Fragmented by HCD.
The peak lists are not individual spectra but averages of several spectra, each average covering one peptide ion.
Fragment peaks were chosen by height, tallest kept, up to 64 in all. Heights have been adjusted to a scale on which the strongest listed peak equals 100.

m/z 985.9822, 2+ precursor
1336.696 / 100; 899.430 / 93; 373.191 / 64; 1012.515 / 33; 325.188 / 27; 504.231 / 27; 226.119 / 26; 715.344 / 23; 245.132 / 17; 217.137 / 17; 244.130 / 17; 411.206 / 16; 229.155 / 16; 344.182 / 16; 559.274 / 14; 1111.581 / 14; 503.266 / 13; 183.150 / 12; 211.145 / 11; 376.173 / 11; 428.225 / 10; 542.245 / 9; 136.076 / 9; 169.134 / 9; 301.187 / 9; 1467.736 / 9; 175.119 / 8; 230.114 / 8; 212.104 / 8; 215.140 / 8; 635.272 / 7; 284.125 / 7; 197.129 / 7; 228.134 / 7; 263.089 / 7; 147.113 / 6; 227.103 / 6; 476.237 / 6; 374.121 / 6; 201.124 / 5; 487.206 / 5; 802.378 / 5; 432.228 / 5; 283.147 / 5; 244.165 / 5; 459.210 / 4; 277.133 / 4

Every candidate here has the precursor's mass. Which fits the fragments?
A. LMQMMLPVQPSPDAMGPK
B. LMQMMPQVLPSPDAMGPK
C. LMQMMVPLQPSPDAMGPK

Candidate B, LMQMMPQVLPSPDAMGPK. b and y ions that find a matching peak: 14 for A, 16 for B and 14 for C.

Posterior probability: 99%
Fragment matches:
m/z 1336.696: y13
m/z 899.430: y9
m/z 373.191: b3
m/z 1012.515: y10
m/z 325.188: int PQV
m/z 504.231: b4
m/z 226.119: int PQ
m/z 715.344: y7
m/z 245.132: b2
m/z 217.137: a2
m/z 1111.581: y11
m/z 503.266: y5
m/z 183.150: int LP-CO
m/z 211.145: int LP
m/z 301.187: y3
m/z 1467.736: y14
m/z 635.272: b5
m/z 284.125: int PDA
m/z 228.134: int QV
m/z 263.089: int MM
m/z 147.113: y1
m/z 476.237: a4
m/z 487.206: b4-NH3
m/z 802.378: y8
m/z 432.228: y4
m/z 244.165: y2